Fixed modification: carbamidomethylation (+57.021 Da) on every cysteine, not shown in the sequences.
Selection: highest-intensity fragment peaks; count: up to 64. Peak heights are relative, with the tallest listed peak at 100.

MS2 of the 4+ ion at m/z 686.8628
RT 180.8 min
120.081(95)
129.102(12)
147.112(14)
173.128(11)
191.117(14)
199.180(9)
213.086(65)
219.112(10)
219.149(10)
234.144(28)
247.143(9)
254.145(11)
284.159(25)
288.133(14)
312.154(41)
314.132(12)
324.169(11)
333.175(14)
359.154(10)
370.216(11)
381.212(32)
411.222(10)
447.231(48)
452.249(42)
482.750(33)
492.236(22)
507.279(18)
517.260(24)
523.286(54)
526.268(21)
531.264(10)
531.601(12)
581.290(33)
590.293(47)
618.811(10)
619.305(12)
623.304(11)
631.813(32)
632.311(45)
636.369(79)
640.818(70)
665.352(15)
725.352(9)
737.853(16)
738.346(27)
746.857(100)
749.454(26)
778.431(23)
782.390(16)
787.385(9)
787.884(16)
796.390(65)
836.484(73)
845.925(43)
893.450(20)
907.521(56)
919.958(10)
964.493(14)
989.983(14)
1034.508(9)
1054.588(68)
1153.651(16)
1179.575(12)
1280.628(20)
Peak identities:
mz,ion
120.081,imm(F)
129.102,y1-H2O
147.112,y1
191.117,internal-FA-CO
213.086,internal-PD
219.112,internal-FA
219.149,internal-VF-CO
234.144,y2
247.143,internal-VF
254.145,b4++
312.154,internal-PDV
314.132,internal-TPD
324.169,b6-H2O++
333.175,b6++
370.216,b3
381.212,y3
411.222,internal-PDVV
447.231,b8++
452.249,y4
482.750,b9++
507.279,b4
517.260,b10-H2O++
523.286,y5
526.268,b10++
531.264,b15+++
531.601,b15+++ M+1
581.290,b11-H2O++
590.293,b11++
631.813,b12-H2O++
632.311,b12-NH3++
636.369,y6
640.818,b12++
737.853,b14-H2O++
738.346,b14-NH3++
746.857,b14++
749.454,y7
778.431,b7
787.385,b15-H2O++
787.884,b15-NH3++
796.390,b15++
836.484,y8
845.925,b16++
893.450,b8
907.521,y9
964.493,b9
989.983,b19-NH3++
1054.588,y10
1153.651,y11
1179.575,b11
1280.628,b12
Possible peptides: {"(carb)-RGIHSAIDASQTPDVVFASILAAFSK": "99%"}
Modified residues: carbamylation on the N-terminus | Molecular formula: C122H194N34O38 | Precursor error: -2.6 ppm | Matched intensity: 90% | Bonds covered: 21 of 25 | From protein: Adenylate kinase 2, mitochondrial (AK2, P54819) | Residues: 204-229 | Precursor neutral mass: 2743.422 Da

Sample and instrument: The sample analysed here came from Homo sapiens. Sample conditions: run type: fraction series; strain: HEK293; material: cells; dose: 1 mg peptide; fraction: 03. Enzymatic digestion was performed using trypsin. The technique used to fragment the peptides was HCD.